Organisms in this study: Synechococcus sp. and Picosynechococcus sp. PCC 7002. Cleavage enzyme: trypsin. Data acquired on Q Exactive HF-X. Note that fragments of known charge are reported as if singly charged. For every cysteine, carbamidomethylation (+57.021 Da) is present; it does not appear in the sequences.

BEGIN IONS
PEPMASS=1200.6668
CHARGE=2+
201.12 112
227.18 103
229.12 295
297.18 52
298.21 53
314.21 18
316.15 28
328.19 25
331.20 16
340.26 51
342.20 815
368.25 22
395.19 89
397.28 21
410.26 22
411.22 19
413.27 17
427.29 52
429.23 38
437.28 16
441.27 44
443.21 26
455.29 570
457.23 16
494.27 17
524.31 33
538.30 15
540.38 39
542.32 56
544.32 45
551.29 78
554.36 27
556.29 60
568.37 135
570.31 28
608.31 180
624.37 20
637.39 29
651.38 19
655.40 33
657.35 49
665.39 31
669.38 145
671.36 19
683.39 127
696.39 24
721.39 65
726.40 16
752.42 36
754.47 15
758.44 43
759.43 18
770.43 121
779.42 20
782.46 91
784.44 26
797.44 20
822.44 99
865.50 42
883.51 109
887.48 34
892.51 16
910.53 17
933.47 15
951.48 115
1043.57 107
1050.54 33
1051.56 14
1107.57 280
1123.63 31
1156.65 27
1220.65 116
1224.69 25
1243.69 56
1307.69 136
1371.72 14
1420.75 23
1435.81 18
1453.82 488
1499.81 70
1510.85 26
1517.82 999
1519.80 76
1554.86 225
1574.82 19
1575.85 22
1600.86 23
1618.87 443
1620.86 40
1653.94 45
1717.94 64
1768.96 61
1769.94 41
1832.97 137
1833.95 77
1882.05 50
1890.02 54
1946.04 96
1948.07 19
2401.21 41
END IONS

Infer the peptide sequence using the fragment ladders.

For the precursor at m/z 1200.6668 in charge state 2+, the neutral mass is 2399.319 Da.

y series, read from the C-terminus, starting from water plus a proton (19.018):
y? 395.19: +376.17 = an unresolved gap
y? 494.27: +99.08 = V
y? 551.29: +57.02 = G
y? 608.31: +57.02 = G
y? 721.39: +113.08 = L/I
y? 822.44: +101.05 = T
y? 951.48: +129.04 = E
y? 1050.54: +99.06 = V
y? 1107.57: +57.03 = G
y? 1220.65: +113.08 = L/I
y? 1307.69: +87.04 = S
y? 1517.82: +210.13 = a mass that would fit L/I + P
y? 1618.87: +101.05 = T
y? 1717.94: +99.07 = V
y? 1832.97: +115.03 = D
y? 1946.04: +113.07 = L/I
Step from the last y ion to MH+: 454.29 = an unresolved gap

b series, N-terminal end first, starting from the mass of a proton (1.007):
b2 229.12: +228.11 = a mass that would fit D + L/I, or E + V, or M + P
b3 342.20: +113.08 = L/I
b4 455.29: +113.09 = L/I
b5 568.37: +113.08 = L/I
b6 683.39: +115.02 = D
b7 782.46: +99.07 = V
b8 883.51: +101.05 = T

Result: (228.11 Da)LLLDVT(210.13 Da)SLGVETLGGV(376.17 Da), incomplete where a mass is shown. I and L are not distinguished.

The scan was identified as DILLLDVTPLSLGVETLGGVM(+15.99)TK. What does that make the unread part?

Gap 228.11 -> DI (228.111)
Gap 210.13 -> PL (210.137)
Gap 376.17 -> M(+15.99)TK (376.178)
Peptide mass: 2399.323 Da (calculated).

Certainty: very strong, 99%
Ion assignments: 201.12 a2 | 227.18 internal-IL | 229.12 b2 | 314.21 a3 | 316.15 internal-DVT | 328.19 internal-LDV | 331.20 y3-CH4SO | 340.26 internal-ILL | 342.20 b3 | 395.19 y3 | 427.29 a4 | 429.23 internal-LDVT | 437.28 b4-H2O | 441.27 internal-LLDV | 455.29 b4 | 494.27 y4 | 540.38 a5 | 551.29 y5 | 568.37 b5 | 608.31 y6 | 655.40 a6 | 665.39 b6-H2O | 683.39 b6 | 721.39 y7 | 754.47 a7 | 758.44 y8-CH4SO | 782.46 b7 | 822.44 y8 | 865.50 b8-H2O | 883.51 b8 | 887.48 y9-CH4SO | 933.47 y9-H2O | 951.48 y9 | 1043.57 y11-CH4SO | 1050.54 y10 | 1107.57 y11 | 1156.65 y12-CH4SO | 1220.65 y12 | 1243.69 y13-CH4SO | 1307.69 y13 | 1453.82 y15-CH4SO | 1499.81 y15-H2O | 1517.82 y15 | 1554.86 y16-CH4SO | 1600.86 y16-H2O | 1618.87 y16 | 1653.94 y17-CH4SO | 1717.94 y17 | 1768.96 y18-CH4SO | 1832.97 y18 | 1882.05 y19-CH4SO | 1946.04 y19